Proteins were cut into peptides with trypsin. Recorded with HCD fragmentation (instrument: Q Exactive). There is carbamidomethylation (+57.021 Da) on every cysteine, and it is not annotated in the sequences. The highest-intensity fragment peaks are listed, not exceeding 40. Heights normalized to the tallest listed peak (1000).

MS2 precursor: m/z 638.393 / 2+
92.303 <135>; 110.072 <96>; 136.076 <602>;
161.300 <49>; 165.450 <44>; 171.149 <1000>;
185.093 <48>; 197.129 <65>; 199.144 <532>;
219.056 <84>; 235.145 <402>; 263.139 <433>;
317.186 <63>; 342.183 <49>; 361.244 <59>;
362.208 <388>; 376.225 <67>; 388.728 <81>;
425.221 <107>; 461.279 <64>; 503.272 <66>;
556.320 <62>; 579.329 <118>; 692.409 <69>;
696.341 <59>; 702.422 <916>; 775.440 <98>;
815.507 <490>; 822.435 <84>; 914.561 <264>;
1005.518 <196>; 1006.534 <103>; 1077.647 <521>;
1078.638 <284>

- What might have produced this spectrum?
  VVYVLPMLTIK (confidence 99%)

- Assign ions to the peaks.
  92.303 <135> [?]; 110.072 <96> [?]; 136.076 <602> [imm. Y];
161.300 <49> [?]; 165.450 <44> [?]; 171.149 <1000> [a2];
185.093 <48> [?]; 197.129 <65> [?]; 199.144 <532> [b2];
219.056 <84> [?]; 235.145 <402> [int VY-28]; 263.139 <433> [int VY];
317.186 <63> [?]; 342.183 <49> [int LPM]; 361.244 <59> [y3];
362.208 <388> [b3]; 376.225 <67> [int YVL]; 388.728 <81> [?];
425.221 <107> [?]; 461.279 <64> [b4]; 503.272 <66> [?];
556.320 <62> [int PMLTI]; 579.329 <118> [?]; 692.409 <69> [?];
696.341 <59> [?]; 702.422 <916> [y6]; 775.440 <98> [?];
815.507 <490> [y7]; 822.435 <84> [?]; 914.561 <264> [?];
1005.518 <196> [?]; 1006.534 <103> [?]; 1077.647 <521> [y9];
1078.638 <284> [?]